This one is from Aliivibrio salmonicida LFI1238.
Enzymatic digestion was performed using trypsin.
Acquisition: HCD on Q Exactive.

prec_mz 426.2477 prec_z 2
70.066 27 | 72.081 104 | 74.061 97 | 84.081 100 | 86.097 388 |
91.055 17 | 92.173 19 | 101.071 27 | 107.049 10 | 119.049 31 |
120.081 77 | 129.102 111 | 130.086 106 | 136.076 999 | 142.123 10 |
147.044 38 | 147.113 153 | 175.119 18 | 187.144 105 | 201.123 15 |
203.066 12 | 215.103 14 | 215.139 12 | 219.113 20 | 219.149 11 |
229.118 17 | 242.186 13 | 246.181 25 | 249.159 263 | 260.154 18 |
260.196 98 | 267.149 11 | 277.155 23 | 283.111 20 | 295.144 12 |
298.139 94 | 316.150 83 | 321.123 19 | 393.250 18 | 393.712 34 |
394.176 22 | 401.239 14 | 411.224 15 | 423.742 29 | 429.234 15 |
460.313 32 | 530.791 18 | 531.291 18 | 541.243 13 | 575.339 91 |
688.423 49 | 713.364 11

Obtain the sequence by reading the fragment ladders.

The precursor is at m/z 426.2477, its charge is 2+, and its neutral mass is 850.481 Da.

For the y series, read from the C-terminus and start from water plus a proton (19.018):
y1 147.113: +128.095 = K
y2 260.196: +113.083 = L/I
y4 460.313: +200.117 = possibly L/I + S, or T + V (order not shown)
y5 575.339: +115.026 = D
y6 688.423: +113.084 = L/I
Remaining mass between the last y ion and MH+: 163.07 = Y

Combined: YLD<200.117>LK. These steps give only the mass of each gap. L stands for leucine or isoleucine, which have the same mass.

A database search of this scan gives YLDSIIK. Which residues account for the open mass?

SI weighs 200.116, for the gap of 200.117.
Peptide mass: 850.480 Da (calculated).

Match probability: 0.99
Labelled peaks: y(1) (147.113), y(2) (260.196), y(4) (460.313), y(5) (575.339), y(6) (688.423), b(2) (277.155), y(1)-H2O (129.102), y(1)-NH3 (130.086), y(2)-H2O (242.186), a(2) (249.159), internal SI (201.123), internal DS (203.066), internal LD (229.118), internal LDS-H2O (298.139), internal LDS (316.150), internal LDSI (429.234), imm K-NH3 (84.081), imm L/I (86.097), imm Y (136.076)